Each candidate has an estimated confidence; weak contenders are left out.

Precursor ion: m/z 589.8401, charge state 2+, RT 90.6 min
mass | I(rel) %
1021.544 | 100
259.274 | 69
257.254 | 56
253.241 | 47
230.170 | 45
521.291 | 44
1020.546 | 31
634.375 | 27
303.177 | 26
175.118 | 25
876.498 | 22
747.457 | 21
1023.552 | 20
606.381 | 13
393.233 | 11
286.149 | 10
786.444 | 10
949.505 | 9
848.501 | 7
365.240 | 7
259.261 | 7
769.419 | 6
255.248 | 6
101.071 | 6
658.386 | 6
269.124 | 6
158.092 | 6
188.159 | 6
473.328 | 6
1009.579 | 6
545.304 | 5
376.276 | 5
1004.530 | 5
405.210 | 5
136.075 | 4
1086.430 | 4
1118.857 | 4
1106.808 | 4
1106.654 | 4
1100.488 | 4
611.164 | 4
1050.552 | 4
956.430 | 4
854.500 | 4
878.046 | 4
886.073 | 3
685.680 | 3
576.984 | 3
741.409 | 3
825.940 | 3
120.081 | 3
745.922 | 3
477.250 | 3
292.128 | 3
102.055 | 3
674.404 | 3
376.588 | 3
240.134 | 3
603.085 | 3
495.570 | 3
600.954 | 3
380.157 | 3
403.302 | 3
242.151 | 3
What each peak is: 175.12 y1, 303.18 y2, 545.30 y4, 658.39 y5, 786.44 y6, 393.23 b1, 521.29 b2, 634.38 b3, 747.46 b4, 876.50 b5, 158.09 y1-NH3, 286.15 y2-NH3, 769.42 y6-NH3, 365.24 a1, 606.38 a3, 848.50 a5, 101.07 imm(Q), 102.06 imm(E), 136.08 imm(Y), 230.17 intact tag
Sequences that fit:
* [+229.1629]-YQLIEQR | confident
Mods: a TMT 6/10/11-plex tag on the N-terminus
Mass error: -0.1 ppm
Explained intensity: 39%
Bonds covered: 6 of 6
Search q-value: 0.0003

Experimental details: Organism of origin: Mytilus galloprovincialis. Conditions of this sample: run type: fraction series; material: gills; mixed conditions: control, solvent control (acetone) and TDCPP 10 µg/L at 7 and 28 days; extract: high pH reversed-phase peptide fraction; fraction: fraction 4. Enzyme used for proteolysis: trypsin. The measurements were made on LTQ Orbitrap Elite.